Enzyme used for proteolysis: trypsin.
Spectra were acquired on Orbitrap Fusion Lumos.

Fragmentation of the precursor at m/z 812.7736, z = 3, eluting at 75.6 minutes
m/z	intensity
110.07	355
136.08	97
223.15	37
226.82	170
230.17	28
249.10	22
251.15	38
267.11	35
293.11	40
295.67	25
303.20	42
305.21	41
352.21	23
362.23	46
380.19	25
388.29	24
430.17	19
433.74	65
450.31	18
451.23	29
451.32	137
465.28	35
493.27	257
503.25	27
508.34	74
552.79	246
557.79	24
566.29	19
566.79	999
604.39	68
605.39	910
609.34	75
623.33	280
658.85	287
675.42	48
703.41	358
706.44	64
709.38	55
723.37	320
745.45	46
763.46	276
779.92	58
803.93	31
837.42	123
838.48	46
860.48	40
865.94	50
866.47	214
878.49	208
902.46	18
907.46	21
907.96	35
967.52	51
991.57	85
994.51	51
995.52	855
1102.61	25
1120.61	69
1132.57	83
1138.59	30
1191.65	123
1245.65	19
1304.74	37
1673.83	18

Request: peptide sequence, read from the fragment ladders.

The precursor is at m/z 812.7736, its charge is 3+, and its neutral mass is 2435.299 Da.

From the C-terminus, the y series, with water plus one proton (19.018) as its origin:
y1 451.32: +432.30 = K(+304.21)
y2 508.34: +57.02 = G
y3 605.39: +97.05 = P
y4 706.44: +101.05 = T
y5 763.46: +57.02 = G
y6 878.49: +115.03 = perhaps D
y7 991.57: +113.08 = L/I
y8 1120.61: +129.04 = E
y9 1191.65: +71.04 = A
y10 1304.74: +113.09 = L/I
Interval from the last y ion to the full peptide (MH+): 1131.57 = an open gap

b series read N-terminus first; origin at a proton (1.007):
b1 362.23: +361.22 = G with the terminal +304.21
b2 493.27: +131.04 = M
b4 703.41: +210.14 = possibly L/I + P
b5 866.47: +163.06 = Y
b6 995.52: +129.05 = E
b7 1132.57: +137.05 = H
b8 1245.65: +113.08 = L/I

These singly charged ions give only part of the sequence: (+304.21)-GM[gap 210.14]YEHLAEL[gap 115.03]GTPGK(+304.21). Any L could be I.

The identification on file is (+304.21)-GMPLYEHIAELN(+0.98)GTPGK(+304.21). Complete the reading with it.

210.14 = PL (calculated 210.137)
115.03 = N(+0.98) (calculated 115.027)
Its calculated mass is 2435.302 Da, and the precursor gives 2435.299.

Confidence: confident
Labelled peaks: imm. H at 110.07; imm. Y at 136.08; HI-CO internal at 223.15; EH-H2O internal at 249.10; HI internal at 251.15; EH internal at 267.11; YE internal at 293.11; y3 2+ at 303.20; whole tag at 305.21; b1 at 362.23; EHI internal at 380.19; YEH internal at 430.17; EHIA internal at 451.23; y1 at 451.32; a2 at 465.28; b2 at 493.27; PLYE internal at 503.25; y2 at 508.34; b7-H2O 2+ at 557.79; b7 2+ at 566.79; y3 at 605.39; b8 2+ at 623.33; b9 2+ at 658.85; a4 at 675.42; b4 at 703.41; y4 at 706.44; b10 2+ at 723.37; y5-H2O at 745.45; y5 at 763.46; b11 2+ at 779.92; b12 2+ at 837.42; a5 at 838.48; y6-H2O at 860.48; b13 2+ at 865.94; b5 at 866.47; y6 at 878.49; b14-H2O 2+ at 907.46; b14-H2O 2+ M+1 at 907.96; a6 at 967.52; y7 at 991.57; b6 at 995.52; y8-H2O at 1102.61; y8 at 1120.61; b7 at 1132.57; y9 at 1191.65; b8 at 1245.65; y10 at 1304.74